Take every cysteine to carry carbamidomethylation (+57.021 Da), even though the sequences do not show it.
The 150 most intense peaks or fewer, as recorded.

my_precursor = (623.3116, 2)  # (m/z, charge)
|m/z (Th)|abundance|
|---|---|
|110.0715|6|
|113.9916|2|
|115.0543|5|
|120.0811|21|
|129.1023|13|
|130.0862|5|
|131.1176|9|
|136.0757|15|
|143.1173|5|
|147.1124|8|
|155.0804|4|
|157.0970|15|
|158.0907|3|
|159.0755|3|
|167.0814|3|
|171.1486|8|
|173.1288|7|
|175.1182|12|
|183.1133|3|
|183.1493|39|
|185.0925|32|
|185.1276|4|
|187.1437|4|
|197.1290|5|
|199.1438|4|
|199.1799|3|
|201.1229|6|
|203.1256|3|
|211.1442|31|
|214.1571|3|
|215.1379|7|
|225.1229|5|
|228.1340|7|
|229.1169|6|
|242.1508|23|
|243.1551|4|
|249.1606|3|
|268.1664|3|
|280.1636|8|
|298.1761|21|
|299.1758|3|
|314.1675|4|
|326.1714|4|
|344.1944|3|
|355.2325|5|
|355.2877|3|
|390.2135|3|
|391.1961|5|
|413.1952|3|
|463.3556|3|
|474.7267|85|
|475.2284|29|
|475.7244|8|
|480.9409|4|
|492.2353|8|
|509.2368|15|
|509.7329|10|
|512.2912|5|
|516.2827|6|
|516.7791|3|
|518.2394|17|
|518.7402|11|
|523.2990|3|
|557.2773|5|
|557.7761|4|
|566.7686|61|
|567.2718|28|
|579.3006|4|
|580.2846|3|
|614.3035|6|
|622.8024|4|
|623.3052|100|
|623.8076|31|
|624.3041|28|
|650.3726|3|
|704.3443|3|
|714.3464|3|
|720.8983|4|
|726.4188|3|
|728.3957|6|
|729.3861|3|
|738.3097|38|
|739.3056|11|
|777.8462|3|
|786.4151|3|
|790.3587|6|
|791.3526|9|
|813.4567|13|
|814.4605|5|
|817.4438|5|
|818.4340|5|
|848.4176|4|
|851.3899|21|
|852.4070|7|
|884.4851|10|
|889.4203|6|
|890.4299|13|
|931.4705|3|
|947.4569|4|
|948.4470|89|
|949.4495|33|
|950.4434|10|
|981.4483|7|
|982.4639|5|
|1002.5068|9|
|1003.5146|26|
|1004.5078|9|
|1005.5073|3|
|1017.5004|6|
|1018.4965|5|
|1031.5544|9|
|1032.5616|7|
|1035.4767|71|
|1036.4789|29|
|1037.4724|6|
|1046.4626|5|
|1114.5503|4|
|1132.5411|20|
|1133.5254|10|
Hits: {"LPSPLDMTSER": "secure, 99%"}
Formula: C52H88N14O19S
Calculated monoisotopic mass: 1244.6071 Da
Precursor error: +1.3 ppm
Intensity explained: 52%
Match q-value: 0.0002
Protein: Elongation factor-like GTPase 1 (Efl1, Q8C0D5)
Protein positions: 363-373
Measured neutral mass: 1244.609 Da
Fragment assignments:
* 175.1182 = y1+
* 391.1961 = y3+
* 492.2353 = y4+
* 738.3097 = y6+
* 851.3899 = y7+
* 948.4470 = y8+
* 474.7267 = y8++
* 1035.4767 = y9+
* 518.2394 = y9++
* 1132.5411 = y10+
* 566.7686 = y10++
* 211.1442 = b2+
* 298.1761 = b3+
* 158.0907 = y1-NH3+
* 509.2368 = y9-H2O++
* 280.1636 = b3-H2O+
* 183.1493 = a2+
* 614.3035 = prec-H2O++
* 157.0970 = internal PS-CO
* 167.0814 = internal PS-H2O
* 185.0925 = internal PS
* 201.1229 = internal LD-CO
* 229.1169 = internal LD
* 326.1714 = internal PLD
* 475.2284 = y8++ isotope
* 518.7402 = y9++ isotope
* 567.2718 = y10++ isotope
* 949.4495 = y8+ isotope
* 1036.4789 = y9+ isotope

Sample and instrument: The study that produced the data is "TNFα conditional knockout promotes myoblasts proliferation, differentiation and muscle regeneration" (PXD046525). Source organism: Mus musculus. Conditions of this sample: material: primary myoblasts; genotype: floxed control (Tnf flox); time: 2 days differentiation; extract: nuclear protein fraction. The protease here was trypsin. Fragmentation: HCD; instrument: Orbitrap Exploris 480.